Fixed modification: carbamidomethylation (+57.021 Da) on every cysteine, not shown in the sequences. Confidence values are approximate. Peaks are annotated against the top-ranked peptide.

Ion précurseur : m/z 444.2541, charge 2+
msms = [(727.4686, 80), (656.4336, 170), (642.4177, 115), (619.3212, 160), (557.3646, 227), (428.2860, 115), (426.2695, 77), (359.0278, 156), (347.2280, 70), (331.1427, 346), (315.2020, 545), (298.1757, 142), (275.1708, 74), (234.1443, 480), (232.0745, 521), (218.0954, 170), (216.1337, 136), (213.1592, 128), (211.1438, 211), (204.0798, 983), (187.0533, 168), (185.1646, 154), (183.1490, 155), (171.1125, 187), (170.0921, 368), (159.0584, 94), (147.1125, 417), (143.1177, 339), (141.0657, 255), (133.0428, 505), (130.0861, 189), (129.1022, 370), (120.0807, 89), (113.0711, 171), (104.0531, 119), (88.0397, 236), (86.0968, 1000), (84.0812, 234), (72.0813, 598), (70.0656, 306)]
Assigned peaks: 147.11 is y1; 234.14 is y2; 347.23 is y3; 557.36 is y5; 656.43 is y6; 727.47 is y7; 232.07 is b2; 331.14 is b3; 129.10 is y1-H2O; 130.09 is y1-NH3; 216.13 is y2-H2O; 426.27 is y4-H2O; 133.04 is a1; 204.08 is a2; 143.12 is internal-AV-CO; 171.11 is internal-AV; 183.15 is internal-LP-CO; 185.16 is internal-VL-CO; 211.14 is internal-LP; 213.16 is internal-VL; 298.18 is internal-PLS; 70.07 is Imm-P; 72.08 is Imm-V; 84.08 is Imm-K-NH3; 86.10 is Imm-L/I
Candidate: CAVLPLSK [confident, 99%]
Modifications: only the fixed ones; Molecular formula: C39H70N10O11S; Calculated mass: 886.4946 Da; Error: -1.1 ppm; Matched intensity: 74%; From protein: Glycine--tRNA ligase (glyQS, F4LW59); Position in protein: 368-375; Precursor neutral mass: 886.494 Da

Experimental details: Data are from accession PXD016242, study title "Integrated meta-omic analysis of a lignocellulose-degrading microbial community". The sample: organism: SEM1b microbial consortium (Ruminiclostridium thermocellum, Coprothermobacter proteolyticus, Methanothermobacter thermautotrophicus and others); material: cells from culture; medium: spruce cellulose medium; time: 18 h. Digestion protease: trypsin. Fragment spectra were generated by HCD and measured on Q Exactive.